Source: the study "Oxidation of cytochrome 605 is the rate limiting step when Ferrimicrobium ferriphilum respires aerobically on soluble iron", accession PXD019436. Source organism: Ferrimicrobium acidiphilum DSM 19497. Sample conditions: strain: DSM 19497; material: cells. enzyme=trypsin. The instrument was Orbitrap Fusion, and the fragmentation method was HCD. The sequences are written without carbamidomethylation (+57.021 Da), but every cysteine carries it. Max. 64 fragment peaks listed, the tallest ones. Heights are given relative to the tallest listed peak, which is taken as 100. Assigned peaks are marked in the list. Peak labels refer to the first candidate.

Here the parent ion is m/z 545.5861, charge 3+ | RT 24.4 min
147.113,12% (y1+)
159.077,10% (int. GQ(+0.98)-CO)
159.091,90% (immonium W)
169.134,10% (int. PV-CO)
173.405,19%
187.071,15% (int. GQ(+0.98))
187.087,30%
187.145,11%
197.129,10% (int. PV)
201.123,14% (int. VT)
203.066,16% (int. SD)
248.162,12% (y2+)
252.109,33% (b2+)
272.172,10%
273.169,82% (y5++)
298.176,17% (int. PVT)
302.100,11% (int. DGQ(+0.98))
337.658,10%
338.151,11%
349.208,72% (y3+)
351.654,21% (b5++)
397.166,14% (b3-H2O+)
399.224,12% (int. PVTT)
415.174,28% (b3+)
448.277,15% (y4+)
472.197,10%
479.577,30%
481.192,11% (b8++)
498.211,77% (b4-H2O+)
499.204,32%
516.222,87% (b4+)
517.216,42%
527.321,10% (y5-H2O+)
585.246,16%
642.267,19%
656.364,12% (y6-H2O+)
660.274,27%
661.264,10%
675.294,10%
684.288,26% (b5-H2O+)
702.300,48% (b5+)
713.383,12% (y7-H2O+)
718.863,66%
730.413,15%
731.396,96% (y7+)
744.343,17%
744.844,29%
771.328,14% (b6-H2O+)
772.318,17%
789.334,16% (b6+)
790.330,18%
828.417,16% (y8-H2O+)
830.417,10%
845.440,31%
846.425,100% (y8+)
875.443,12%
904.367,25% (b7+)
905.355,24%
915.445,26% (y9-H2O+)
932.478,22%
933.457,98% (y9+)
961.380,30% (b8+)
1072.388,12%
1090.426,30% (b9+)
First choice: HNYTWSDGQ(+0.98)PVTTK
Certainty: 99%
Chemical formula: C72H103N19O25
Calculated monoisotopic mass: 1633.7373 Da
Matched intensity: 69%
Cleavages seen: 12 of 13
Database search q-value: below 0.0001
Protein: Bacterial extracellular solute-binding protein (FEAC_15970, A0A0D8FTR0)
Location: 149-162
Species: Ferrimicrobium acidiphilum
Stretches of unproven order: H1-N2